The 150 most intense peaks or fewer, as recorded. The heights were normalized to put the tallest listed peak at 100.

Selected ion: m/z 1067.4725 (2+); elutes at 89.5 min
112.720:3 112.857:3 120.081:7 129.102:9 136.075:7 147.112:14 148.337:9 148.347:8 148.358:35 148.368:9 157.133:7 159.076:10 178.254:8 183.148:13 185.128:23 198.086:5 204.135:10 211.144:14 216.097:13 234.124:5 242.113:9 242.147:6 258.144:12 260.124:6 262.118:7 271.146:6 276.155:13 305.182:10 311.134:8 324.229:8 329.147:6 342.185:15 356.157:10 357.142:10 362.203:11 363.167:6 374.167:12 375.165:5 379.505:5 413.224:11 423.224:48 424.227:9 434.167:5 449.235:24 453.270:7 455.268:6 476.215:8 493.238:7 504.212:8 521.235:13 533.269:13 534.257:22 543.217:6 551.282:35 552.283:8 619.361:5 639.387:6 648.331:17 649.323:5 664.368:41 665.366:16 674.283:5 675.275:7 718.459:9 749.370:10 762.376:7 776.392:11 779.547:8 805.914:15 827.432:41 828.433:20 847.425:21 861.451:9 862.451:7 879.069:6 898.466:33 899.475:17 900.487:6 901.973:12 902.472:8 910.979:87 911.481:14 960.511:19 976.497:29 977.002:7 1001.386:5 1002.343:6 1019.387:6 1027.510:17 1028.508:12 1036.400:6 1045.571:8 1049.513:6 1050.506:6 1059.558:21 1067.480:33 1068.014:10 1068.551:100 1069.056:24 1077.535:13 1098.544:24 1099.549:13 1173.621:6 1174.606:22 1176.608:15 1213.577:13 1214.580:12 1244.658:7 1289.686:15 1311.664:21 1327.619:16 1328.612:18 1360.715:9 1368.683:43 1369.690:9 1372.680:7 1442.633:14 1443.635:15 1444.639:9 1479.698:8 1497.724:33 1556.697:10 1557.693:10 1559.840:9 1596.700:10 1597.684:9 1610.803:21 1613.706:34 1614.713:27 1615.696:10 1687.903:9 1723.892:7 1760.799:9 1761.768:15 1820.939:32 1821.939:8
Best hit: TGTNFGNDNDAEAYLQFEK [secure, 99%]
Modified residues: none | Chemical formula: C92H132N24O35 | Theoretical neutral mass: 2132.9287 Da | Error: +0.8 ppm | Bond coverage: 17 of 18 | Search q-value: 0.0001 | Neutral mass: 2132.930 Da
Annotated peaks: 120.08 (immonium F), 129.10 (y1-H2O+), 136.08 (immonium Y), 147.11 (y1+), 159.08 (b2+), 242.11 (b3-H2O+), 258.14 (y2-H2O+), 260.12 (b3+), 276.16 (y2+), 356.16 (b4-H2O+), 357.14 (b4-NH3+), 363.17 (int. TNF), 374.17 (b4+), 423.22 (y3+), 424.23 (y3+ M+1), 434.17 (int. FGND), 493.24 (a5+), 504.21 (b5-NH3+), 521.24 (b5+), 533.27 (y4-H2O+), 534.26 (y4-NH3+), 551.28 (y4+), 552.28 (int. YLQF), 664.37 (y5+), 665.37 (y5+ M+1), 674.28 (b7-H2O+), 675.28 (b7-NH3+), 827.43 (y6+), 828.43 (y6+ M+1), 898.47 (y7+), 899.48 (y7+ M+1), 1027.51 (y8+), 1028.51 (y8+ M+1), 1036.40 (b10+), 1098.54 (y9+), 1099.55 (y9+ M+1), 1213.58 (y10+), 1214.58 (y10+ M+1), 1327.62 (y11+), 1328.61 (y11+ M+1), 1442.63 (y12+), 1443.64 (y12+ M+1), 1444.64 (y12+ M+2), 1556.70 (y13+), 1557.69 (y13+ M+1), 1596.70 (y14-NH3+), 1613.71 (y14+), 1614.71 (y14+ M+1)

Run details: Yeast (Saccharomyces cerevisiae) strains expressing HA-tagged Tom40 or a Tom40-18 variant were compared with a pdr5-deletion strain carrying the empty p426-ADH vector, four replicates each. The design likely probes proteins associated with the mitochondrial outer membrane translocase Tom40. Sample conditions: organism: Saccharomyces cerevisiae. Digestion of the proteins employed trypsin. The spectra were recorded with HCD fragmentation.